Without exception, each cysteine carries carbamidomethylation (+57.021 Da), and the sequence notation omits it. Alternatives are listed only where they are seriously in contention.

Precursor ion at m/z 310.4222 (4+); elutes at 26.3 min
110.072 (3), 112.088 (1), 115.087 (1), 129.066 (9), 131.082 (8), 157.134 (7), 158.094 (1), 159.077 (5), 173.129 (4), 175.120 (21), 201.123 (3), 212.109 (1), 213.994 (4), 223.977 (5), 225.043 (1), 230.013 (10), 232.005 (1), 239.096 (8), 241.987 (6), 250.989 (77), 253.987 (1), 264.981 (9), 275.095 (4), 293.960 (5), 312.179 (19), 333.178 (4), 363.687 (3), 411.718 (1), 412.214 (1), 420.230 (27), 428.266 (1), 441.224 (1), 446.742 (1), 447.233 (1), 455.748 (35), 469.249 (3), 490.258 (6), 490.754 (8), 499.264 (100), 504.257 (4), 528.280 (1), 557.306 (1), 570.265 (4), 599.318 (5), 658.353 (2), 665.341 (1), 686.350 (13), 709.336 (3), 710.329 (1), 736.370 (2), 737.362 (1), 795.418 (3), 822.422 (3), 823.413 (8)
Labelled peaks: 175.120 is y1 +R, 312.179 is y2 +H, 441.224 is y3 +E, 570.265 is y4 +E, 363.687 is y5 2+ +R, 420.230 is y6 2+ +L, 455.748 is y7 2+ +A, 499.264 is y8 2+ +S, 333.178 is y8 3+, 129.066 is b2 +GA, 158.094 is y1-NH3, 212.109 is y3-H2O 2+, 709.336 is y5-NH3, 822.422 is y6-NH3, 411.718 is y6-NH3 2+, 446.742 is y7-H2O 2+, 447.233 is y7-NH3 2+, 490.258 is y8-H2O 2+, 490.754 is y8-NH3 2+, 131.082 is int(SA-CO), 159.077 is int(SA), 173.129 is int(LS-CO), 201.123 is int(LS), 428.266 is int(SALR), 528.280 is int(LREE), 110.072 is imm. H, 112.088 is imm. R-NH3
Best match: GALSALREEHR
Reliability: high
Other candidates: n/a
Modifications: none
Formula: C51H87N19O17
Calculated mass: 1237.6527 Da
Mass error: +5.6 ppm
Matched intensity: 59%
Source protein: Hepatocyte growth factor-regulated tyrosine kinase substrate (HGS, O14964)
Protein positions: 482-492
Observed mass: 1237.660 Da
Order not shown by the fragments: G1-A2

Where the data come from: Source organism: Homo sapiens. Proteins were cut into peptides with trypsin. Fragmented using HCD.